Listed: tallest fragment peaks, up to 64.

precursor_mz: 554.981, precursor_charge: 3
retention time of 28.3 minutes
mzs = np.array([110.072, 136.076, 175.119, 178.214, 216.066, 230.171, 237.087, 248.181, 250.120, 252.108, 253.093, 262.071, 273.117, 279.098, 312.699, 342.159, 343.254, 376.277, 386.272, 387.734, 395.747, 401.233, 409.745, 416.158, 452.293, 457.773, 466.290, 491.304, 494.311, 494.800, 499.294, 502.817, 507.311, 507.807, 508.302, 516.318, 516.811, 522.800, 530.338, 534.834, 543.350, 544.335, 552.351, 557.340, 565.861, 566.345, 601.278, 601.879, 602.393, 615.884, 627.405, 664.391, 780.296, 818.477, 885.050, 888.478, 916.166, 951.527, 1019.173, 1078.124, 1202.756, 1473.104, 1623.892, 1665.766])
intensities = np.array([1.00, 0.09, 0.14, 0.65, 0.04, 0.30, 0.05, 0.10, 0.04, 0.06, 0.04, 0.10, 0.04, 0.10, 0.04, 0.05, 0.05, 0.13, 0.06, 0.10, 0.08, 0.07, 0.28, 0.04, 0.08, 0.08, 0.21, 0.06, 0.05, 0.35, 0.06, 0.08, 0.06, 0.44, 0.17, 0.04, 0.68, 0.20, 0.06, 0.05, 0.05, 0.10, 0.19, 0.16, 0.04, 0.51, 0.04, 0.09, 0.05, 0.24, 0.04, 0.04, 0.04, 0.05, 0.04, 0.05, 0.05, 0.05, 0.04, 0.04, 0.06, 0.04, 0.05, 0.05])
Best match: [TMT6plex]-RPPTHITVVHNY (strong, 95%)
Matched intensity: 54%; Cleavages seen: 6 of 11; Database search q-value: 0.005; Source protein: Carnitine O-acetyltransferase (Crat, P47934); Taxon: Mus musculus; Observed mass: 1661.921 Da; Peptide ends: one end was not made by the enzyme; Residues the ladder does not order: P2-H5, H10-Y12
Explained peaks: [(386.272, "b1"), (818.477, "b5"), (409.745, "b5^2"), (466.290, "b6^2"), (516.811, "b7^2"), (566.345, "b8^2"), (615.884, "b9^2"), (279.098, "y2-NH3"), (416.158, "y3-NH3"), (664.391, "b4-NH3"), (401.233, "b5-NH3^2"), (457.773, "b6-NH3^2"), (507.807, "b7-H2O^2"), (508.302, "b7-NH3^2"), (557.340, "b8-H2O^2"), (252.108, "HN internal"), (110.072, "imm H"), (136.076, "imm Y"), (230.171, "intact tag")]

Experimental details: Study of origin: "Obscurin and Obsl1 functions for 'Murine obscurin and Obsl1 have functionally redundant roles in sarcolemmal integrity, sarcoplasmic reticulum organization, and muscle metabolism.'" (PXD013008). The sample was obtained from Mus musculus. Sample conditions: run type: fraction series; material: soleus muscle. The digestion used trypsin. The mass spectrometer used was LTQ Orbitrap Elite, with HCD as the fragmentation method.